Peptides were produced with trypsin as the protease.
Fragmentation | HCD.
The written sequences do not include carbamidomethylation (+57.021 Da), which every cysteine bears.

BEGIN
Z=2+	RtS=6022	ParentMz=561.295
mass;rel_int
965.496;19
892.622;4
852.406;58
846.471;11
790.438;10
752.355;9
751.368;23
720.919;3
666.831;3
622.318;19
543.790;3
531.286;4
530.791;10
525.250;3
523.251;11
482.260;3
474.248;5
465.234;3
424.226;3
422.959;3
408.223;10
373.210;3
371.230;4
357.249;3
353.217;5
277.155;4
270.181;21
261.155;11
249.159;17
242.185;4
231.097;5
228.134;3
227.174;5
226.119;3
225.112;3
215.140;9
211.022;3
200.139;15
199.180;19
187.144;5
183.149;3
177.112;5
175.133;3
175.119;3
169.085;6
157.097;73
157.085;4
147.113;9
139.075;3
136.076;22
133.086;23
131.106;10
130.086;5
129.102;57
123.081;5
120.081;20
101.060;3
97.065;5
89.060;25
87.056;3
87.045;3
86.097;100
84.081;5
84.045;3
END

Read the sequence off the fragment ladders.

Precursor: m/z 561.295; charge: 2+; neutral mass: 1120.575 Da.

Series: y; read from: C-terminus; start: water plus a proton (19.018):
y1 147.113: +128.095 = K
y2 261.155: +114.042 = N
y3 408.223: +147.068 = F
y4 523.251: +115.028 = D
y5 622.318: +99.067 = V
y6 751.368: +129.050 = E
y7 852.406: +101.038 = T
y8 965.496: +113.090 = L/I
Whole peptide (MH+) minus the last y ion: 156.09 = a gap that could be R, or G + V

b series, read from the N-terminus, beginning at a proton (1.007):
b(n) 157.097: +156.090 = a gap that could be R, or G + V
b(n) 270.181: +113.084 = L/I
b(n) 371.230: +101.049 = T

Sequence with mass gaps: {156.090}LTEVDFNK. L stands for leucine or isoleucine, which have the same mass.

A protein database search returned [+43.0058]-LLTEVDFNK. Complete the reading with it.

Gap 156.090 -> [+43.0058]-L (156.090)
Total: 1120.576 Da calculated, 1120.575 Da from the precursor.

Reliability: 99%
Peak labels: 147.11 (y1), 261.16 (y2), 408.22 (y3), 523.25 (y4), 622.32 (y5), 751.37 (y6), 852.41 (y7), 965.50 (y8), 157.10 (b1), 270.18 (b2), 371.23 (b3), 130.09 (y1-NH3), 474.25 (y8-H2O 2+), 353.22 (b3-H2O), 482.26 (b4-H2O), 129.10 (a1), 242.19 (a2), 187.14 (internal LT-CO), 215.14 (internal LT), 231.10 (internal TE), 84.05 (E-H2O immonium), 84.08 (K-NH3 immonium), 86.10 (L/I immonium), 87.06 (N immonium), 120.08 (F immonium)